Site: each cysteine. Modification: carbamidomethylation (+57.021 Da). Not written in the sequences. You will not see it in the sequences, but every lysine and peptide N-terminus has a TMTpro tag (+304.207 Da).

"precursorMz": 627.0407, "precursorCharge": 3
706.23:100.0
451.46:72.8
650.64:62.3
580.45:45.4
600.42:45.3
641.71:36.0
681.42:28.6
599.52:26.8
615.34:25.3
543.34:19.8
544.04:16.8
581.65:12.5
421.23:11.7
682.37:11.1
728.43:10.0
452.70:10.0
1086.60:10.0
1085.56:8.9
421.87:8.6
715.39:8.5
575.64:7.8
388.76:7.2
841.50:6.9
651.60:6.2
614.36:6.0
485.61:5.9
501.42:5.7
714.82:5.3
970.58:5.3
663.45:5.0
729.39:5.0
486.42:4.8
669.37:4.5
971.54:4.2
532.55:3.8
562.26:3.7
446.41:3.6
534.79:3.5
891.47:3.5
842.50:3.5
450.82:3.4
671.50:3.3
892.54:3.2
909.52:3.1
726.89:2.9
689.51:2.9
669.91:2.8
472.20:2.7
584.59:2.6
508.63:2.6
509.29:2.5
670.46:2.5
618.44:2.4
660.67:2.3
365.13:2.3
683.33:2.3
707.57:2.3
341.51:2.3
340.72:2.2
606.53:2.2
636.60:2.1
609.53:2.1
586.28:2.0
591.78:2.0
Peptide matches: {"PVINIEDLTEK": "high"}
Chemical formula: C72[13C]14H145N15[15N]4O26; Theoretical neutral mass: 1878.0959 Da; Error: +2.3 ppm; Bond coverage: 9 of 10; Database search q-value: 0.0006; Protein: Guanine nucleotide-binding protein G(T) subunit gamma-T1 (Gngt1, Q61012); Protein positions: 2-12; Observed mass: 1878.100 Da
Peak assignments: 421.23 b5++; 451.46 y1; 501.42 b2; 543.34 b7++; 580.45 y2; 614.36 b3; 650.64 b9++; 681.42 y3; 682.37 y3 M+1; 715.39 b10++; 728.43 b4; 729.39 b4 M+1; 841.50 b5; 842.50 b5 M+1; 909.52 y5; 970.58 b6; 971.54 b6 M+1; 1085.56 b7

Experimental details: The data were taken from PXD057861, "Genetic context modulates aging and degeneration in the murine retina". The sample was obtained from Mus musculus. Conditions of this sample: material: retina; mixed conditions: nine mouse strains at 4, 12 and 18 months, both sexes, plus pooled carrier channel. The proteins underwent trypsin digestion. Peptides were fragmented with CID and the spectra were recorded on Orbitrap Eclipse. Fragments were measured at unit resolution, so match them within 0.5 m/z.